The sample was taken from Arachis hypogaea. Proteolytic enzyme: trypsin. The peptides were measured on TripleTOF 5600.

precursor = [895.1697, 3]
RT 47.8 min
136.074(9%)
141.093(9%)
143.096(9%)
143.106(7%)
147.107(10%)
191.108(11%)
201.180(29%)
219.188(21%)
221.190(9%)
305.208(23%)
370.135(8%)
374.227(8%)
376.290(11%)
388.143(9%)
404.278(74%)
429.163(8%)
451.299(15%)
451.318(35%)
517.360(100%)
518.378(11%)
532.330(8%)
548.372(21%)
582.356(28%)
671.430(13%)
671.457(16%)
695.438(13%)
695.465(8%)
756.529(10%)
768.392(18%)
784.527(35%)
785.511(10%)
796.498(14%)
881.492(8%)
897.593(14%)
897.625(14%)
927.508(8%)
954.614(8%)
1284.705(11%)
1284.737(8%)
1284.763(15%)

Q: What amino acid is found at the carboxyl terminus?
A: The residue is lysine (K).

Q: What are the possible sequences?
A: [+304.2054]-VLPGLLGGSADLASSNMTLMK[+304.2054]
Reliability: confident

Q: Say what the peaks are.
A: tag ion (305.21), a1 (376.29), b1 (404.28), y1 (451.32), b2 (517.36), y2 (582.36), b4 (671.43), y3 (695.44), b5 (784.53), y4 (796.50), b6 (897.59), y5 (927.51), b7 (954.61), b11 (1284.74)

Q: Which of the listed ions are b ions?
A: b1, b2, b4, b5, b6, b7 and b11.